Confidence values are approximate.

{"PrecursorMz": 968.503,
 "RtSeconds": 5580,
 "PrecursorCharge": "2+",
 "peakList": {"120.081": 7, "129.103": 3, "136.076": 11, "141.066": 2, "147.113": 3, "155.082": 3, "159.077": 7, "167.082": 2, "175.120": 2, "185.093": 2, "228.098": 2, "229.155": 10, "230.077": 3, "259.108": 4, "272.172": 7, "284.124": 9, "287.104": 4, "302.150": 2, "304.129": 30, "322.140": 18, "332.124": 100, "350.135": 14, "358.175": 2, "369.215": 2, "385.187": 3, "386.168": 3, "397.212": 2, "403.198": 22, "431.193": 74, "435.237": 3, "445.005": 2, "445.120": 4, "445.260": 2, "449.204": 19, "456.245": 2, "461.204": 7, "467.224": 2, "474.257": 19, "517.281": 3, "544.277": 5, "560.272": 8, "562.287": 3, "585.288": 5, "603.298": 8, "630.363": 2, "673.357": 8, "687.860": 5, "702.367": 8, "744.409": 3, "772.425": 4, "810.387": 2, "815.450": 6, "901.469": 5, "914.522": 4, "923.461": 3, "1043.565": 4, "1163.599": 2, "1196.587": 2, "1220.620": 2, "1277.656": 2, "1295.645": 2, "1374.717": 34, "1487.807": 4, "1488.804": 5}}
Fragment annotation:
- imm. F, 120.08
- y1-H2O, 129.10
- imm. Y, 136.08
- y1, 147.11
- a1, 159.08
- internal PS-H2O, 167.08
- internal PS, 185.09
- a2, 322.14
- b2-H2O, 332.12
- b2, 350.14
- b3-H2O, 431.19
- b3, 449.20
- y4-H2O, 456.25
- internal PSFE, 461.20
- y4, 474.26
- b4-H2O, 544.28
- internal PSFEV, 560.27
- b4, 562.29
- y5-H2O, 585.29
- y5, 603.30
- internal PSFEVI, 673.36
- y12 2+, 687.86
- y6, 702.37
- y13 2+, 744.41
- y7, 815.45
- y8, 914.52
- y9, 1043.57
- y11, 1277.66
- y12, 1374.72
- y13, 1487.81
- y13 M+1, 1488.80
Candidate: E(+57.02)YVLPSFEVIVEPTEK 45% or (+57.02)-EYVLPSFEVIVEPTEK 20%
Neutral mass: 1934.991 Da

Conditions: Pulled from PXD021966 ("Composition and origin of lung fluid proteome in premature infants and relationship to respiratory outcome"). The sample material stems from Homo sapiens. Recorded for this sample: material: blood plasma; clinical group: intubated premature infant with lung injury. Cleaved with trypsin. For these measurements the instrument was Q Exactive and fragmentation was done by HCD.